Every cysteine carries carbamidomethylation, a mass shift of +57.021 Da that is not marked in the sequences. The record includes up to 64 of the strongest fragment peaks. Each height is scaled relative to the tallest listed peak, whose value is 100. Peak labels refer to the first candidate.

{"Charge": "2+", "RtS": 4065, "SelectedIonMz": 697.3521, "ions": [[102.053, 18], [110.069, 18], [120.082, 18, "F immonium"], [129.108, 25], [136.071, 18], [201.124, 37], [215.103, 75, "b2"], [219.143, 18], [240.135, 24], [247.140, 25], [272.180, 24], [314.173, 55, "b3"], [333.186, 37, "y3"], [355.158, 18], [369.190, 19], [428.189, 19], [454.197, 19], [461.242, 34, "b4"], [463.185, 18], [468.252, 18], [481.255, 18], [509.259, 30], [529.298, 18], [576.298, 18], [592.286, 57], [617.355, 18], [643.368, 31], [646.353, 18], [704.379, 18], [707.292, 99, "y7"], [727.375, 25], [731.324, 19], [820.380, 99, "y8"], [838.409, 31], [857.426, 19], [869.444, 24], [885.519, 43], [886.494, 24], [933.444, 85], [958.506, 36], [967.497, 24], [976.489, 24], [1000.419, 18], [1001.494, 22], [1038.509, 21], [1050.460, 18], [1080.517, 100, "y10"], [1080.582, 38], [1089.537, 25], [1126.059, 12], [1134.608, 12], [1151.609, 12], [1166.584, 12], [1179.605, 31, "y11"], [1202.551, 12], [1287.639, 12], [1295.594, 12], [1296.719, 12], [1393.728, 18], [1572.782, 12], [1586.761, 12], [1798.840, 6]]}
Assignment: DVVFLLDGSDGTR
Estimated confidence: 99%
PTMs: none
Precursor mass error: +0.8 ppm
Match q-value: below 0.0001
Neutral mass: 1392.690 Da

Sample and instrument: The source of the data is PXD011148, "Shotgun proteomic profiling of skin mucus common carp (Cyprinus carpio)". The material is from Cyprinus carpio. Conditions of this sample: material: skin mucus; treatment: non-exposed control; group: non-exposed control. Digested with trypsin. Measurements were performed with TripleTOF 5600 as the instrument.